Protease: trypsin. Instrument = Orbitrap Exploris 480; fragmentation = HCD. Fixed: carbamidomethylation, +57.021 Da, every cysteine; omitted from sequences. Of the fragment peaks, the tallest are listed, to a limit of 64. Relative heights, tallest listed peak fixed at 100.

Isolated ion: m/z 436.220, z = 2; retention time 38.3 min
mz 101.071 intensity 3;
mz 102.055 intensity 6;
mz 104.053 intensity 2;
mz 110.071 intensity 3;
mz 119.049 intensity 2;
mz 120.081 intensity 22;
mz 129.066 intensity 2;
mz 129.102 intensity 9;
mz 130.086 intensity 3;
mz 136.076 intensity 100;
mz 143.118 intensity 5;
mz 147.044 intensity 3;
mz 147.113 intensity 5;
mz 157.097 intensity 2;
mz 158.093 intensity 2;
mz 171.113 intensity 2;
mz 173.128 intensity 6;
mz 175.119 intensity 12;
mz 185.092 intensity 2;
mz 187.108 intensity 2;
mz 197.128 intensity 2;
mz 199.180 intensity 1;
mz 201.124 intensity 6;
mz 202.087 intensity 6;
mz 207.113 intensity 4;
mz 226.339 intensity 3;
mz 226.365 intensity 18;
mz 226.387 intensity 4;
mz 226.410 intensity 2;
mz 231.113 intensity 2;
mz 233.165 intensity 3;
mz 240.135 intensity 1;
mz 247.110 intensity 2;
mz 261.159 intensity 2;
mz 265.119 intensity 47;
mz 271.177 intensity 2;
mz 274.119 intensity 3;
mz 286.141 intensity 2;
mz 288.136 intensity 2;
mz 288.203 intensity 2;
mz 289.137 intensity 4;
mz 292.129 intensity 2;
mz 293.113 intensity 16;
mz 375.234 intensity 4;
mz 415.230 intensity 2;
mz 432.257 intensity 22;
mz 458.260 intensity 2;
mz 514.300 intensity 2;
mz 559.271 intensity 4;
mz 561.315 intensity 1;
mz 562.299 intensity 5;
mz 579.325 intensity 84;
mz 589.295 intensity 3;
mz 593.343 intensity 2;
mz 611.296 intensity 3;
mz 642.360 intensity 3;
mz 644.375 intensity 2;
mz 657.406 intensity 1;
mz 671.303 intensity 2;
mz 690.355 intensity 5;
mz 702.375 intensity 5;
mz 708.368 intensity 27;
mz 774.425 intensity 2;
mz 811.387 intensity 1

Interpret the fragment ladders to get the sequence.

The precursor ion at m/z 436.220 carries charge 2+, so its neutral mass is 870.425 Da.

y ions, from the C-terminus, starting at water plus a proton (19.018):
y1 175.119: +156.101 = R
y2 288.203: +113.084 = L/I
y3 375.234: +87.031 = S
y4 432.257: +57.023 = G
y5 579.325: +147.068 = F
y6 708.368: +129.043 = E
Step from the final y ion to the whole peptide (MH+): 163.06 = Y

Result: YEFGSLR, 870.424 Da (calculated). Telling L from I takes more than these masses.

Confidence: 99%
Assignments:
y1	175.119
y2	288.203
y3	375.234
y4	432.257
y5	579.325
y6	708.368
b2	293.113
y1-NH3	158.093
y2-NH3	271.177
y4-NH3	415.230
y5-H2O	561.315
y5-NH3	562.299
y6-H2O	690.355
a2	265.119
internal SL-CO	173.128
internal SL	201.124
internal FGS-H2O	274.119
internal FGS	292.129
imm(E)	102.055
imm(F)	120.081
imm(Y)	136.076